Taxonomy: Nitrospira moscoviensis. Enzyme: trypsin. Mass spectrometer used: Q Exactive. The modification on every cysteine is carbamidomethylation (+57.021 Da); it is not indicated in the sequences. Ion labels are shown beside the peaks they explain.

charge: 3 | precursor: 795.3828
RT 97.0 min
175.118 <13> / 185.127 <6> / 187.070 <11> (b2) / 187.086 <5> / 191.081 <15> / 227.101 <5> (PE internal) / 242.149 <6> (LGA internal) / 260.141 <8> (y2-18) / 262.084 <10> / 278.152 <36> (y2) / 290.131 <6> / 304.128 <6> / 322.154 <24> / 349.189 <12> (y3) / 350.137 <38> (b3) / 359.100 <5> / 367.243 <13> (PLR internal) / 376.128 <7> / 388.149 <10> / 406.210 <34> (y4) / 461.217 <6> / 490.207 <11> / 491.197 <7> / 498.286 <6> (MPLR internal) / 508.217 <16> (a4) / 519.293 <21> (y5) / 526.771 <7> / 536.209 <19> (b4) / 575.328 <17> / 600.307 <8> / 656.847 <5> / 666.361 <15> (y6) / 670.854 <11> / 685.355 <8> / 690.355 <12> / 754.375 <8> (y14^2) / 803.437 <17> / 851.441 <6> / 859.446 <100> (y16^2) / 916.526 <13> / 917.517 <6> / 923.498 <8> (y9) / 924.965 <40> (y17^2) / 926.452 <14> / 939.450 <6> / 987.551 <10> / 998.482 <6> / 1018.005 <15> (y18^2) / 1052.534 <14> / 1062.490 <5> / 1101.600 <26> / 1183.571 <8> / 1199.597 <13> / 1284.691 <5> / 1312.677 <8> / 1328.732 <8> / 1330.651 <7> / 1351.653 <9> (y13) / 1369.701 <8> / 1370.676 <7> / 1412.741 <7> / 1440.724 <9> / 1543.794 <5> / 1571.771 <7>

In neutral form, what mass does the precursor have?
Neutral mass: 2383.127 Da; formula: (m/z − 1.00728) × 3.

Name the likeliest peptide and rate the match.
1. ADYWMPLRPESDGSLFLGAMK, 99%

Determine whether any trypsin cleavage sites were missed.
No.

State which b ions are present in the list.
b2, b3 and b4.

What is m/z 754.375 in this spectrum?
The identity of the m/z 754.375 peak is y14^2: the last 14 residues (RPESDGSLFLGAMK), charge 2+.